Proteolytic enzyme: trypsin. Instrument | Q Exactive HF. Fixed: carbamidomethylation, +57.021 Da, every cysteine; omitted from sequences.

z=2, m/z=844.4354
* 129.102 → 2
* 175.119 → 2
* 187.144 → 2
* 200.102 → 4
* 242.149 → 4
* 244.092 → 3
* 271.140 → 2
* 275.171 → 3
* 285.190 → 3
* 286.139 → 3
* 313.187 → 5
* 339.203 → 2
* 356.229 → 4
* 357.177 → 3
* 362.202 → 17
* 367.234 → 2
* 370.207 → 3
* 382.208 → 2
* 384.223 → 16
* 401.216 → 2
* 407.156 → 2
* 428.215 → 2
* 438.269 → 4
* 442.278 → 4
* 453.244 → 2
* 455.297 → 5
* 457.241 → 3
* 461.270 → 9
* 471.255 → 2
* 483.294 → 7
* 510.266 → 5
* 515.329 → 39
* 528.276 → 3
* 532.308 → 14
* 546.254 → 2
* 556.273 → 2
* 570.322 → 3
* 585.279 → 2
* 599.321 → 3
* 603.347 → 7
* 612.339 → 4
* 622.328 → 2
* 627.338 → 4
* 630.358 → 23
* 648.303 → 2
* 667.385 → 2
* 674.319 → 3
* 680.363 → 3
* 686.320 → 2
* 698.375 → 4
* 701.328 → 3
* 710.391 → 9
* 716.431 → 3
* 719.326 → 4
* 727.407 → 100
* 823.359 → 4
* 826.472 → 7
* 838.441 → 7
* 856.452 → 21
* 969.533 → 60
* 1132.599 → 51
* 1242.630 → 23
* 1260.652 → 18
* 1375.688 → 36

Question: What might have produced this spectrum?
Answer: AAGLDQYLEPN(+0.98)GLGLR
Reliability: 98%

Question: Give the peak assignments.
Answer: y1 at 175.119, b3 at 200.102, internal AGL at 242.149, internal DQ at 244.092, a4 at 285.190, internal GLD at 286.139, b4 at 313.187, internal LDQ at 357.177, internal DQY at 407.156, b5 at 428.215, y5 at 515.329, a6 at 528.276, b6 at 556.273, y6 at 630.358, b7-H2O at 701.328, y7 at 727.407, y8-H2O at 838.441, y8 at 856.452, y9 at 969.533, y10 at 1132.599, y11 at 1260.652, y12 at 1375.688

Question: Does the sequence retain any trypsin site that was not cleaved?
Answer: None were missed.

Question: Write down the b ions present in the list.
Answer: b3, b4, b5 and b6.

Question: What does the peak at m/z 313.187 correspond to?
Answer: It is b4 at m/z 313.187: the first 4 residues (AAGL), charge 1+.

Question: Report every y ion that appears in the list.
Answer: y1, y5, y6, y7, y8, y9, y10, y11 and y12.